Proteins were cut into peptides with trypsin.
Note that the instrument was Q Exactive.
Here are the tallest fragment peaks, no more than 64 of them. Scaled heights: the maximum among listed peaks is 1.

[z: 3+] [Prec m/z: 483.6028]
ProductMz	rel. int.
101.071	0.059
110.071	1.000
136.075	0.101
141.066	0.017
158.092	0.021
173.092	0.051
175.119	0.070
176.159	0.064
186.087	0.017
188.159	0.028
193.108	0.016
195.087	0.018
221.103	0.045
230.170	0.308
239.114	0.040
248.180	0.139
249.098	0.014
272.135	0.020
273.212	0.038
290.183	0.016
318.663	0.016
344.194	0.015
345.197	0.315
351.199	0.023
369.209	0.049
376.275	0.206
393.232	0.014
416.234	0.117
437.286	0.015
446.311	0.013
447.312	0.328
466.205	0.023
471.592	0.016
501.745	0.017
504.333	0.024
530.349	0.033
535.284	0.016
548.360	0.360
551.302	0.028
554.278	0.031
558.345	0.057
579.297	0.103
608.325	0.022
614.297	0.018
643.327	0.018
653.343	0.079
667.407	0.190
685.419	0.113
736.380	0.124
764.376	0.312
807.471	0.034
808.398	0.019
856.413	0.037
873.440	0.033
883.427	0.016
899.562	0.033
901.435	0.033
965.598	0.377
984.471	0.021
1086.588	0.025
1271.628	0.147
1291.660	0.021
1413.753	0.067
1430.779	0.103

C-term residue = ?
The residue is lysine (K).

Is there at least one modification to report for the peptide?
Yep: a TMT 6/10/11-plex tag on the N-terminus, deamidation on N1 and a TMT 6/10/11-plex tag on K9.

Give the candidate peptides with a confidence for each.
[TMT6plex]-N[Deamidated]AYGQHTAK[TMT6plex] [high, 99%]

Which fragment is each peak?
- 376.275: y1
- 447.312: y2
- 548.360: y3
- 685.419: y4
- 345.197: b1
- 416.234: b2
- 579.297: b3
- 764.376: b5
- 901.435: b6
- 501.745: b7++
- 530.349: y3-H2O
- 667.407: y4-H2O
- 1086.588: y8-H2O
- 883.427: b6-H2O
- 984.471: b7-H2O
- 551.302: a3
- 736.380: a5
- 873.440: a6
- 158.092: internal-GQ-CO
- 173.092: internal-TA
- 186.087: internal-GQ
- 221.103: internal-HT-H2O
- 239.114: internal-HT
- 101.071: immonium Q
- 110.071: immonium H
- 136.075: immonium Y
- 230.170: intact tag